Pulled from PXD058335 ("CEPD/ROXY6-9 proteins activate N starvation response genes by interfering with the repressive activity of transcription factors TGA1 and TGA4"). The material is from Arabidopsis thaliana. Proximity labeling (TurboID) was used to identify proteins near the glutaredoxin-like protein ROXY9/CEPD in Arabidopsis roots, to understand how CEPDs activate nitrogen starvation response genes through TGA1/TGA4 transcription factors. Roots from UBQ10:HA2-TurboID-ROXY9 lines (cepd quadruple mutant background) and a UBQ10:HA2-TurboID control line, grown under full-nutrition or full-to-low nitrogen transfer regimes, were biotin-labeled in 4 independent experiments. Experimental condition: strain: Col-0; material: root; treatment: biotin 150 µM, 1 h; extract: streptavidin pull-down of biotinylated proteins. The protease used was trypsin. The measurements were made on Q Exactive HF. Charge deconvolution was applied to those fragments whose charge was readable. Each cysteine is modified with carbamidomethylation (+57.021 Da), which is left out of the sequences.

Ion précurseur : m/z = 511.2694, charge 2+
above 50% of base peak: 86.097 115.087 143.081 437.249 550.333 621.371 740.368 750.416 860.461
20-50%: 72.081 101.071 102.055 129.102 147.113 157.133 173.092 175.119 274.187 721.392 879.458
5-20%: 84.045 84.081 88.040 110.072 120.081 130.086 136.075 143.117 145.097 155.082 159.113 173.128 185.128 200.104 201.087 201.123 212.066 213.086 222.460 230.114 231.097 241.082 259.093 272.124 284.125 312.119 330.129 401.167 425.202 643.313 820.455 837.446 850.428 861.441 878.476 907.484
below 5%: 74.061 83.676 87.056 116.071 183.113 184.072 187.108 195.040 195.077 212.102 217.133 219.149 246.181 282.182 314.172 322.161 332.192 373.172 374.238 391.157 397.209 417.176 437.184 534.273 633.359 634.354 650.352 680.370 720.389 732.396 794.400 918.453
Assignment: AAQ[+0.9840]EALYVR (secure)
Molecular formula: C45H72N12O15; Calculated mass: 1020.5240 Da; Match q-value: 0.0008; Order taken from the database: none
Fragment ions:
imm V	72.08
imm E-H2O	84.05
imm L/I	86.10
imm E	102.06
a(2)	115.09
imm Y	136.08
b(2)	143.08
internal AL-CO	157.13
internal AQ[+0.9840]-CO	173.09
y(1)	175.12
internal AL	185.13
internal AQ[+0.9840]	201.09
internal Q[+0.9840]E-CO	231.10
internal Q[+0.9840]E-H2O	241.08
internal Q[+0.9840]E	259.09
b(3)	272.12
y(2)	274.19
internal AQ[+0.9840]E-H2O	312.12
internal EAL	314.17
internal AQ[+0.9840]E	330.13
a(4)	373.17
b(4)	401.17
y(3)	437.25
y(4)	550.33
y(5)	621.37
y(6)-H2O	732.40
y(6)	750.42
y(7)-H2O	861.44
y(7)	879.46